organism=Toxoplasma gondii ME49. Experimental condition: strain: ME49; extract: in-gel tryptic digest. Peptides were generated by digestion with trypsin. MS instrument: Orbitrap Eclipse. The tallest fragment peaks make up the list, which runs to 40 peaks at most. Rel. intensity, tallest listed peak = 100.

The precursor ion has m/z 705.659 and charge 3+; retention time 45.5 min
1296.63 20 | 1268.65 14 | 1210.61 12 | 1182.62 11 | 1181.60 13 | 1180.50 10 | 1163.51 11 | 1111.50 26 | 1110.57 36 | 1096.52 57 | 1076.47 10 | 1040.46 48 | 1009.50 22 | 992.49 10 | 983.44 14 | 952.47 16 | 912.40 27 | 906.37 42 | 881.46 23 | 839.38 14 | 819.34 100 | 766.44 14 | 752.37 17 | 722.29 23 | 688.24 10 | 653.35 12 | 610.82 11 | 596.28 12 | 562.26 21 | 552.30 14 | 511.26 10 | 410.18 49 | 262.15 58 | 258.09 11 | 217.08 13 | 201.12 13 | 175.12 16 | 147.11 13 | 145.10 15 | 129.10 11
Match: AGPERPC[Carbamidomethyl]ALSGLSPC[Carbamidomethyl]GAGDSR [0.99]
Modifications: carbamidomethylation on C7 and carbamidomethylation on C15 | Molecular formula: C84H139N29O31S2 | Theoretical neutral mass: 2113.9633 Da | Intensity explained: 55% | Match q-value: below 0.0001 | From protein: Uncharacterized protein (TGME49_236560, S8EWA6) | Residues: 508-528
Peak assignments: 175.12 is y1, 201.12 is int. LS, 258.09 is int. PC[Carbamidomethyl], 262.15 is y2, 410.18 is y8 2+, 511.26 is b5, 562.26 is y6, 722.29 is y7, 819.34 is y8, 839.38 is b8, 906.37 is y9, 952.47 is b9, 1076.47 is y11, 1096.52 is b11, 1163.51 is y12, 1268.65 is a13, 1296.63 is b13